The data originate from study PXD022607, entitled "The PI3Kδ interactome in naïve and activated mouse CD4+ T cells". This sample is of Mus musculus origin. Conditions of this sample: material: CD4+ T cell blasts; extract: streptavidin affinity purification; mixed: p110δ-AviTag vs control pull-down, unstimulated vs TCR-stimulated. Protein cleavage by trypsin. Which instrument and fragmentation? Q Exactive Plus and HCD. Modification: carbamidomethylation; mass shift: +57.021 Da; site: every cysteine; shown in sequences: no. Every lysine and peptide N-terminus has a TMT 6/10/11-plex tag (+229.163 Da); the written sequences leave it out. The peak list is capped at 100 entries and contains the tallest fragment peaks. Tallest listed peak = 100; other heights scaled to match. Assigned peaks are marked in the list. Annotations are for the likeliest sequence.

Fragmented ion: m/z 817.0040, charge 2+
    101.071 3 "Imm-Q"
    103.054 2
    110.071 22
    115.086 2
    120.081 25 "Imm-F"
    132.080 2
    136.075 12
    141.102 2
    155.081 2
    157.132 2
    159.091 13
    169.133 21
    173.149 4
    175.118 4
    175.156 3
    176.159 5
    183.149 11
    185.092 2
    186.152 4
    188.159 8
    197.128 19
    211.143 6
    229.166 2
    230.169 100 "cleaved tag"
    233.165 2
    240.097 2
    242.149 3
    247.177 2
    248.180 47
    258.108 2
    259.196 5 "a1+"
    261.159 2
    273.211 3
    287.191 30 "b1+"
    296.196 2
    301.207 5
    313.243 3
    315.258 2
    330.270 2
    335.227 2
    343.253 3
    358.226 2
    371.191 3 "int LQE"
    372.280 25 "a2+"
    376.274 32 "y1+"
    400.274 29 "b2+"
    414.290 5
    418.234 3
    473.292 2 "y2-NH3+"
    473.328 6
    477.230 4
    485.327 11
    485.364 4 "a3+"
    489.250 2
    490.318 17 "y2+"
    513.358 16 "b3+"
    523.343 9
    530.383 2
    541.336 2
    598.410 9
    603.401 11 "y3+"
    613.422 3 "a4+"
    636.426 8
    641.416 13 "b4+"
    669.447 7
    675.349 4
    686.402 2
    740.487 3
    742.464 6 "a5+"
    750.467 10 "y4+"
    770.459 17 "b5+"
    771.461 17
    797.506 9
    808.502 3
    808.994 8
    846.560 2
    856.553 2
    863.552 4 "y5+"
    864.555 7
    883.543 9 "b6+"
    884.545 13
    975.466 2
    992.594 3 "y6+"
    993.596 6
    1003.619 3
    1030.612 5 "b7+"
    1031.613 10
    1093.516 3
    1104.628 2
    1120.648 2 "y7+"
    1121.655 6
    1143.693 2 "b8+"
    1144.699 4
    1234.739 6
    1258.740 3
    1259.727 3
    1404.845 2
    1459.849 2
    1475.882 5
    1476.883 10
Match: GILQELFLNK
How sure: very strong, 99%
Elemental formula: C71[13C]8H131N15[15N]2O19
Intensity explained: 46%
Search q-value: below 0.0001
Source protein: Serine/threonine-protein phosphatase 1 regulatory subunit 10 (Ppp1r10, Q80W00)
Location: 492-501
Organism: Mus musculus
Residues the ladder does not order: none